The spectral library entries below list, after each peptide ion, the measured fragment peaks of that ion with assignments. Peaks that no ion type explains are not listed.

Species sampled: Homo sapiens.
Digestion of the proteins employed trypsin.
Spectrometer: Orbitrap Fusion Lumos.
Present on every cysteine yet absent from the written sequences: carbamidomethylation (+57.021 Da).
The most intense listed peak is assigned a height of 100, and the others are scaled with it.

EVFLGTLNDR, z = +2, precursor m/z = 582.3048
120.080, 79 F immonium; 175.118, 100 y1; 201.123, 46 a2; 229.118, 39 b2; 517.271, 28 y4; 618.320, 15 y5; 675.341, 50 y6; 788.427, 19 y7; 935.487, 23 y8
Match confidence: confident, 99%

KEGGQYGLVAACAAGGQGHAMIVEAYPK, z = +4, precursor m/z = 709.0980
204.079, 10 AC-28 internal; 226.155, 17 y2-18; 232.075, 15 AC internal; 240.134, 24 b2-18; 244.165, 100 y2; 303.112, 18 AAC internal; 360.669, 12 b7^2+; 407.228, 14 y3; 417.211, 9 b8^2+; 478.266, 12 y4;
502.257, 7 b10^2+; 607.310, 9 y5; 663.306, 8 b6; 706.378, 9 y6; 720.330, 44 b7; 729.363, 41 y14^2+; 764.880, 49 y15^2+; 800.401, 34 y16^2+; 805.414, 10 a8; 833.414, 99 b8;
880.414, 31 y17^2+; 915.939, 17 y18^2+; 932.479, 54 b9; 950.495, 10 y8; 951.463, 23 y19^2+; 1003.515, 24 b10; 1021.537, 15 y9; 1074.551, 24 b11; 1158.597, 9 y10
Match confidence: confident, 99%

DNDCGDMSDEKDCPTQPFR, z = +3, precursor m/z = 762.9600
175.119, 41 y1; 212.065, 22 b2-18; 213.049, 13 b2-17; 230.077, 34 b2; 327.092, 28 b3-18; 345.105, 48 b3; 419.241, 53 y3; 566.269, 19 y9-17^2+; 574.778, 16 y9^2+; 740.327, 25 y12^2+;
745.398, 100 y6; 891.880, 29 y15^2+; 905.424, 70 y7; 971.896, 24 y16^2+; 1020.458, 76 y8; 1148.547, 21 y9; 1392.623, 16 y11
Match confidence: confident, 99%

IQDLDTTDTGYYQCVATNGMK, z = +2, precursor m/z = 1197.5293
225.124, 19 b2-17; 242.150, 56 b2; 244.092, 27 QD internal; 357.176, 100 b3; 449.216, 24 y4; 550.269, 35 y5; 621.301, 54 y6; 720.373, 29 y7; 880.396, 44 y8; 1008.451, 27 y9;
1171.519, 55 y10; 1391.596, 35 y12; 1492.649, 35 y13; 1607.694, 23 y14
Match confidence: confident, 99%